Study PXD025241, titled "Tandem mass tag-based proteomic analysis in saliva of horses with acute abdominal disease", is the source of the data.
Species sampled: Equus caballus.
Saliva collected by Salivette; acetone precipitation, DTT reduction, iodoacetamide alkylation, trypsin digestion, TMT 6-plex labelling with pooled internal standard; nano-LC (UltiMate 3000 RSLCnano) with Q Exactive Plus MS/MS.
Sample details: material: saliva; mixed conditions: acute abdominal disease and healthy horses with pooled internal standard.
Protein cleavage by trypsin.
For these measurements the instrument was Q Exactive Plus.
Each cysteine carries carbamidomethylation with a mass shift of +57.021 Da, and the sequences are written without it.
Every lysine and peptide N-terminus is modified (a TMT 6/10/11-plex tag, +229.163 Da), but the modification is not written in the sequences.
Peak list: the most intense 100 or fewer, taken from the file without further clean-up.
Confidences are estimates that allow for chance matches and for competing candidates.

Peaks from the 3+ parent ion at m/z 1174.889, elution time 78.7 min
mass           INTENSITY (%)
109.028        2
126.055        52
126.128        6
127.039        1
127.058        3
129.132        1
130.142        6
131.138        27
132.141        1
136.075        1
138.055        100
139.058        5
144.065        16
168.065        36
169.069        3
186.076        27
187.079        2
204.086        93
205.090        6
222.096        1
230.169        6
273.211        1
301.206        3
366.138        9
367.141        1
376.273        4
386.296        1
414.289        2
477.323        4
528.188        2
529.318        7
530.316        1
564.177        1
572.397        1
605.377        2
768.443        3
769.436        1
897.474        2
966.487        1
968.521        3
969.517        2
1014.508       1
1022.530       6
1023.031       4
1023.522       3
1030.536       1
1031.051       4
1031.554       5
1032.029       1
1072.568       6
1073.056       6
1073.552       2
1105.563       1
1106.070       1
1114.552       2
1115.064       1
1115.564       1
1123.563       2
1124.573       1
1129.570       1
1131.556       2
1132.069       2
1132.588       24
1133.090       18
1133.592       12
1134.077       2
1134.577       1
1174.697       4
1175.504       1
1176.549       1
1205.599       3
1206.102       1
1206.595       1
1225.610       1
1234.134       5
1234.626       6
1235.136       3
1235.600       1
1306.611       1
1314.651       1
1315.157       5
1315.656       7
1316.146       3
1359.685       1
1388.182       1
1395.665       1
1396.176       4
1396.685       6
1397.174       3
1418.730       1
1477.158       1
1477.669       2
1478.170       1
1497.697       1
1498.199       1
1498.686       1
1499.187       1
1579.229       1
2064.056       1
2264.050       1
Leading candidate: ALDNSSLYAEYQTK with an N-glycan of about 1461 Da, composition not settled, taking the precursor as the M+1 isotope peak
Confidence: 90%
Neutral mass: 3521.645 Da
Fragment ions: 126.128 (reporter ion); 129.132 (reporter ion); 130.142 (reporter ion); 131.138 (reporter ion); 132.141 (reporter ion M+1); 138.055 (HexNAc fragment oxonium); 139.058 (HexNAc fragment oxonium M+1); 144.065 (HexNAc fragment oxonium); 168.065 (HexNAc-2H2O oxonium); 169.069 (HexNAc-2H2O oxonium M+1); 186.076 (HexNAc-H2O oxonium); 187.079 (HexNAc-H2O oxonium M+1); 204.086 (HexNAc oxonium); 205.090 (HexNAc oxonium M+1); 230.169 (whole tag); 273.211 (a1); 301.206 (b1); 366.138 (HexHexNAc oxonium); 367.141 (HexHexNAc oxonium M+1); 376.273 (y1); 386.296 (a2); 414.289 (b2); 477.323 (y2); 528.188 (Hex2HexNAc oxonium); 529.318 (b3); 605.377 (y3); 768.443 (y4); 897.474 (y5); 968.521 (y6); 969.517 (y6 M+1); 1031.051 (Y0++); 1031.554 (Y0++ M+1); 1114.552 (y7-NH3); 1115.564 (y7-NH3 M+1); 1132.588 (Y1++); 1133.090 (Y1++ M+1); 1133.592 (Y1++ M+2); 1234.134 (Y2++); 1234.626 (Y2++ M+1); 1235.136 (Y2++ M+2); 1315.157 (Y3++); 1315.656 (Y3++ M+1); 1396.176 (Y4++); 1396.685 (Y4++ M+1); 1397.174 (Y4++ M+2); 1418.730 (y10)